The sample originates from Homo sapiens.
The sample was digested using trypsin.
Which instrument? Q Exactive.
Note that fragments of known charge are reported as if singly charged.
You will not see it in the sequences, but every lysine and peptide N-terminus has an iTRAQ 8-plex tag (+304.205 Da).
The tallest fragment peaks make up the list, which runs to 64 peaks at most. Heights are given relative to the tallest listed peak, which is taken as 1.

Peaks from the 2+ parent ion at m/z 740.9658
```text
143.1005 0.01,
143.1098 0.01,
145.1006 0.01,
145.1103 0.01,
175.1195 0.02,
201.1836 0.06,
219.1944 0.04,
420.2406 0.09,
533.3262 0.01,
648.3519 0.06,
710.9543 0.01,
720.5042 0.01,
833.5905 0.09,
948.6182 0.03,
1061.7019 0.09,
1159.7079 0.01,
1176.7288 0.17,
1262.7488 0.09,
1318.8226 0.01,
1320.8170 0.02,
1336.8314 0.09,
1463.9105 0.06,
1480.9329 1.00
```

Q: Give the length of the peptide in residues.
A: Number of residues: 7.

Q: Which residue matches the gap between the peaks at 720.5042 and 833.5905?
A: The residue mass of leucine or isoleucine (L/I) is 113.0841, which matches the gap of 113.0863.

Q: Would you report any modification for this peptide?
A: No modification to report.

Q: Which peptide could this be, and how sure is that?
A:
1. DIDIKIR (99%)

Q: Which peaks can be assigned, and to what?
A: 175.1195 y1, 420.2406 b1, 533.3262 b2, 648.3519 b3, 720.5042 y3, 833.5905 y4, 948.6182 y5, 1061.7019 y6, 1480.9329 precursor

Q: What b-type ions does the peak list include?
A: b1, b2 and b3.

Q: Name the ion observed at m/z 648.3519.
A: m/z 648.3519 corresponds to b3, i.e. the first 3 residues (DID), charge 1+.

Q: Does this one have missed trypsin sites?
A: Cleavage was missed after K5, for a total of 1.

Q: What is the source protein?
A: Fibrinogen alpha chain (FGA, P02671), residues 172 to 178.